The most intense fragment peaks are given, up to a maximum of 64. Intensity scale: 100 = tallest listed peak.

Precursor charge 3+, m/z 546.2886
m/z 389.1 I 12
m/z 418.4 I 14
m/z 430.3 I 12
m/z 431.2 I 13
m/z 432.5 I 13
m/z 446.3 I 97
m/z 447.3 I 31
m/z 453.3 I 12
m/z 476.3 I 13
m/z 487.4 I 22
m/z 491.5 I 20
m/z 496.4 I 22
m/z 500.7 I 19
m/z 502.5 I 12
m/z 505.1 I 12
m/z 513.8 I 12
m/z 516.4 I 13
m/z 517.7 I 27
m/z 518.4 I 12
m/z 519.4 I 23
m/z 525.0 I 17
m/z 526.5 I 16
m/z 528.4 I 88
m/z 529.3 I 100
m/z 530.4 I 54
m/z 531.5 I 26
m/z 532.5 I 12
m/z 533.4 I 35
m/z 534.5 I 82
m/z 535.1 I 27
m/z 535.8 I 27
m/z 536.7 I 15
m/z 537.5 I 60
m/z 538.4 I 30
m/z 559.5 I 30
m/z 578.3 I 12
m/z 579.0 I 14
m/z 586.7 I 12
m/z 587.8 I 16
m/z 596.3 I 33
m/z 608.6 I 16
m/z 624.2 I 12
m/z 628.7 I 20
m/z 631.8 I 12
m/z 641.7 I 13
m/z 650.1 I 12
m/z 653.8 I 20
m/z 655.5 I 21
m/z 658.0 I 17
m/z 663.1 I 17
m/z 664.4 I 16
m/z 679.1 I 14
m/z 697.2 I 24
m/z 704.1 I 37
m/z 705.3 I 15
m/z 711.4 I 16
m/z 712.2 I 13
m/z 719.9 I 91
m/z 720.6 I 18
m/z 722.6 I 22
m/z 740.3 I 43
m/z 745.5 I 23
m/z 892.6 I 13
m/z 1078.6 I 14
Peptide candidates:
1) GTSASELVGLYLGNGAK (99%)
Cleavages seen: 8 of 16 | Order not fixed by the main ion series: G1-T2, S3-E6, G13-K17
Interpreted peaks:
446.3  y5
559.5  y6
722.6  y7
418.4  y8++
892.6  y9
496.4  y10++
740.3  y15++
533.4  b6
745.5  b8
596.3  b12++
447.3  y5 isotope

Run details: Source organism: Clostridioides difficile 050-P50-2011. The sample: material: cells (cytoplasmic proteome); genotype: wild type; treatment: low iron; dose: 0.2 µM iron; time: exponential growth phase; medium: Clostridium difficile minimal medium (CDMM). enzyme=trypsin. Recorded with CID fragmentation (instrument: LTQ Orbitrap Elite). Fragment tolerance: 0.5 m/z.